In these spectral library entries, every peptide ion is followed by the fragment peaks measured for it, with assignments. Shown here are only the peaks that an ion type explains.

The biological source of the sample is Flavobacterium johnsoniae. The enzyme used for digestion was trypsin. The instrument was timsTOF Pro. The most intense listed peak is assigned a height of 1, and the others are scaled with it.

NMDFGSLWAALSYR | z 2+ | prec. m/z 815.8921
218.093   0.227 <a2> | 246.088   0.247 <b2> | 343.111   0.113 <b3-H2O> | 425.212   0.131 <y3> | 508.178   0.139 <b4>
538.297   0.817 <y4> | 565.203   0.150 <b5> | 609.328   0.330 <y5> | 680.371   0.611 <y6> | 737.330   0.162 <a7>
748.298   0.178 <b7-NH3> | 765.316   0.113 <b7> | 866.448   0.686 <y7> | 1004.447   0.139 <b9-H2O> | 1123.589   1.000 <y10>
1270.669   0.150 <y11>
Probability: 99%

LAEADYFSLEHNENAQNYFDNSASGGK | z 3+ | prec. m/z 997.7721
314.169   0.170 <b3> | 385.210   0.565 <b4> | 500.237   0.365 <b5> | 620.304   0.215 <y7> | 645.285   0.135 <b6-H2O>
663.299   0.953 <b6> | 679.797   0.130 <y13^2+> | 735.328   0.344 <y8> | 751.835   0.146 <b13-NH3^2+> | 852.877   0.561 <b15^2+>
858.352   0.150 <y16^2+> | 882.397   1.000 <y9> | 916.907   0.276 <b16^2+> | 991.416   0.148 <y18^2+> | 1028.421   0.176 <y10-NH3>
1120.003   0.170 <b19-H2O^2+> | 1159.484   0.200 <y11> | 1270.531   0.152 <y12-NH3> | 1832.814   0.750 <b16> | 2109.914   0.581 <b18>
2256.974   0.365 <b19> | 2329.015   0.802 <y21> | 2807.178   0.727 <y25>
Probability: 99%

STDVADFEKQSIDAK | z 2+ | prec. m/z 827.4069
333.176   0.016 <y3> | 403.182   0.041 <b4> | 456.213   0.014 <b5-H2O> | 474.222   0.018 <b5> | 590.801   0.046 <y10^2+>
661.354   0.019 <y6> | 736.316   0.016 <b7> | 865.352   0.030 <b8> | 1065.560   0.017 <y9> | 1121.504   0.011 <b10>
1180.579   0.020 <y10> | 1251.624   0.019 <y11> | 1653.793   1.000 <prec>
Probability: 99%